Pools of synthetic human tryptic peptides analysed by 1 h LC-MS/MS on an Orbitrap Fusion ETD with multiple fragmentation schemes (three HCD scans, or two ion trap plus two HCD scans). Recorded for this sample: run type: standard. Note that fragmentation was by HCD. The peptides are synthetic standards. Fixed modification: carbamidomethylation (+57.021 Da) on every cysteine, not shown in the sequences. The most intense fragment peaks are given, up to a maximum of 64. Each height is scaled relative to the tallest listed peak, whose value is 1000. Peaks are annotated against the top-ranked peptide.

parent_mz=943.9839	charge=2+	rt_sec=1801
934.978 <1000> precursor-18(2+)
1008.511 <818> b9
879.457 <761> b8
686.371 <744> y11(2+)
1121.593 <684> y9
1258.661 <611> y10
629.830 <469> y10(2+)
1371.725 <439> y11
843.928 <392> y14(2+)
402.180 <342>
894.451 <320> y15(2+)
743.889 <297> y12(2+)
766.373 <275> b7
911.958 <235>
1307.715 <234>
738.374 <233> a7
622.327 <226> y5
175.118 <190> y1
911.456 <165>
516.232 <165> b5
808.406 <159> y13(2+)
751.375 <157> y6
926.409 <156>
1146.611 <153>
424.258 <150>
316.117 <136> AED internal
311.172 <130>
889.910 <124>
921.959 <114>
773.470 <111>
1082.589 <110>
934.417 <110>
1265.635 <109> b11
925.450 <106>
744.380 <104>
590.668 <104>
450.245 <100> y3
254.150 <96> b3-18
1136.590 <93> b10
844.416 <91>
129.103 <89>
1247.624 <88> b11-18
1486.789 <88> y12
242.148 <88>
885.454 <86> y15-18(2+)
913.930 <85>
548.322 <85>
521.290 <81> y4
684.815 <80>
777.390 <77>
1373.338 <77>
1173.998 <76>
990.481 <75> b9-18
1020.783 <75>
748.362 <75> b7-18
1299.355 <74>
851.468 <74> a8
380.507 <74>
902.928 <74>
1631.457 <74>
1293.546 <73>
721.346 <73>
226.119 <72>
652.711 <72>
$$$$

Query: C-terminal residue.
The residue is arginine (R).

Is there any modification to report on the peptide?
No reportable modification.

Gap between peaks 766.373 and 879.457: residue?
Subtraction gives 113.084, which matches the residue mass of leucine or isoleucine (L/I) (113.084).

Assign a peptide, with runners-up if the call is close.
VTAEDLHLEKETAFQR 99%

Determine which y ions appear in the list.
y1, y3, y4, y5, y6, y9, y10, y11, y12, y13, y14 and y15.